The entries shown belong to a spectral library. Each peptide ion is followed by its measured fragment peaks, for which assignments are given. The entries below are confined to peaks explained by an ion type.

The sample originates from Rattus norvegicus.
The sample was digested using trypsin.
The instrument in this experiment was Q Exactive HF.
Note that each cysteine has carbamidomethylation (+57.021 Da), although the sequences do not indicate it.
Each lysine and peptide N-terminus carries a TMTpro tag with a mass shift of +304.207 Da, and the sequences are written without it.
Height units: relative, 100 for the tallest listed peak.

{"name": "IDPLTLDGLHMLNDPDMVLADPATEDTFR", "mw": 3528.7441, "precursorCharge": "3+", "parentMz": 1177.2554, "ions": [[110.071, 30.91, "H immonium"], [175.119, 4.10, "y1"], [269.106, 3.40, "internal-HM"], [305.214, 1.79, "tag ion"], [308.172, 2.42, "internal-GLH"], [382.190, 1.44, "internal-LHM"], [390.303, 2.71, "a1"], [418.298, 7.62, "b1"], [423.235, 10.22, "y3"], [533.325, 32.20, "b2"], [538.262, 3.51, "y4"], [630.378, 1.90, "b3"], [743.462, 9.15, "b4"], [768.354, 2.11, "y6"], [826.499, 5.42, "b5-H2O"], [844.510, 8.80, "b5"], [919.420, 2.96, "y8-NH3"], [936.441, 100.00, "y8"], [939.582, 4.42, "b6-H2O"], [957.594, 3.59, "b6"], [1051.468, 6.68, "y9"], [1072.621, 13.35, "b7"], [1122.506, 8.13, "y10"], [1129.642, 16.97, "b8"], [1214.731, 5.16, "a9"], [1235.590, 10.19, "y11"], [1242.726, 25.20, "b9"], [1334.660, 4.18, "y12"], [1351.790, 8.17, "a10"], [1361.775, 2.56, "b10-H2O"], [1379.785, 38.23, "b10"], [1465.697, 7.57, "y13"], [1482.831, 2.70, "a11"], [1510.825, 17.24, "b11"], [1595.912, 1.70, "a12"], [1623.909, 9.80, "b12"], [1677.778, 24.63, "y15"], [1737.952, 7.50, "b13"], [1792.803, 2.19, "y16"], [1834.964, 5.12, "b14-H2O"], [1852.978, 30.79, "b14"], [1906.848, 2.62, "y17"], [1950.036, 1.45, "b15"], [2019.930, 1.87, "y18"], [2048.039, 2.39, "b16-NH3"], [2065.059, 8.98, "b16"], [2196.098, 5.28, "b17"], [2288.029, 2.69, "y20"], [2295.167, 4.43, "b18"], [2408.256, 2.68, "b19"], [2594.315, 4.00, "b21"], [2997.432, 3.35, "y27"]]}
Match confidence: very strong, 99%

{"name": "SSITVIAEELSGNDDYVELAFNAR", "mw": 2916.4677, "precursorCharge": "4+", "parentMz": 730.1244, "ions": [[120.081, 28.69, "F immonium"], [136.076, 26.73, "Y immonium"], [173.092, 3.69, "internal-AE-CO"], [175.119, 10.44, "y1"], [185.128, 4.93, "internal-IA"], [201.087, 12.25, "internal-AE"], [201.123, 6.98, "internal-SI"], [215.139, 4.53, "internal-IT"], [229.118, 3.63, "internal-VE"], [246.156, 3.62, "y2"], [259.092, 6.48, "internal-EE"], [305.214, 3.93, "tag ion"], [314.171, 5.11, "internal-IAE"], [330.129, 8.59, "internal-AEE"], [343.172, 3.45, "y3-NH3"], [360.199, 8.73, "y3"], [374.131, 4.39, "internal-SGND"], [479.278, 7.09, "b2"], [507.267, 35.40, "y4"], [578.304, 51.37, "y5"], [592.363, 15.55, "b3"], [675.400, 51.17, "b4-H2O"], [691.388, 38.55, "y6"], [693.410, 52.59, "b4"], [764.483, 3.90, "a5"], [774.468, 48.85, "b5-H2O"], [792.478, 100.00, "b5"], [802.420, 6.63, "y7-H2O"], [820.430, 76.71, "y7"], [905.562, 63.28, "b6"], [919.499, 36.79, "y8"], [976.600, 34.96, "b7"], [1082.563, 15.20, "y9"], [1105.642, 14.45, "b8"], [1197.588, 8.62, "y10"], [1234.685, 14.09, "b9"], [1312.615, 7.22, "y11"], [1347.774, 3.62, "b10"], [1483.682, 6.09, "y13"], [1570.713, 8.73, "y14"]]}
Match confidence: very strong, 99%